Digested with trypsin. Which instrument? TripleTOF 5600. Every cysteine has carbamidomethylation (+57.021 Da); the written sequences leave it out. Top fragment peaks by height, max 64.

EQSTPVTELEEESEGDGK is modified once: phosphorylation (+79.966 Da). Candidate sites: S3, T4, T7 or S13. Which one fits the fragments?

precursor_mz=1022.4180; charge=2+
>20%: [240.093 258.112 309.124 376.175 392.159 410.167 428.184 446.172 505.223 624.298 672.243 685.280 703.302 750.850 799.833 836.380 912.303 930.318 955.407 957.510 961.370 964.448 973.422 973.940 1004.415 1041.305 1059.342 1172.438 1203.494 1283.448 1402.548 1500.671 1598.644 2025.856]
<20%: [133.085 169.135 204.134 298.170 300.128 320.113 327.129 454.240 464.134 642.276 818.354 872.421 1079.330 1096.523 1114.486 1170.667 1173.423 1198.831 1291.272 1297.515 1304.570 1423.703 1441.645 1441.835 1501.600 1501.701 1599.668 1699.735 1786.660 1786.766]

Site assignment: S13 (EQSTPVTELEEES[+79.9663]EGDGK). Take y8 at 930.318, y9 at 1059.342 and y10 at 1172.438: this evidence fits S13 and not T7. For y10 at 1172.438, y12 at 1402.548 and y14 at 1598.644, S13 gives a match and placement on T4 gives none. A fit to y10 at 1172.438, y12 at 1402.548 and y14 at 1598.644 is obtained with S13 and not with S3.

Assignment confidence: firm, 99%
Identified fragments: 204.134 is y2 +GK, 376.175 is y4 +GD, 505.223 is y5 +E, 930.318 is y8 +EES[+79.9663], 1059.342 is y9 +E, 1172.438 is y10 +L, 1402.548 is y12 +TE, 1501.600 is y13 +V, 1598.644 is y14 +P, 799.833 is y14^2, 258.112 is b2 +EQ, 703.302 is y7-98, 912.303 is y8-18, 961.370 is y9-98, 1203.494 is y11-98, 1283.448 is y11-18, 1304.570 is y12-98, 1500.671 is y14-98, 750.850 is y14-98^2, 240.093 is b2-18, 327.129 is b3-18, 428.184 is b4-18, 624.298 is b6-18, 1096.523 is b10-18, 1441.645 is b13-98, 973.422 is precursor-98^2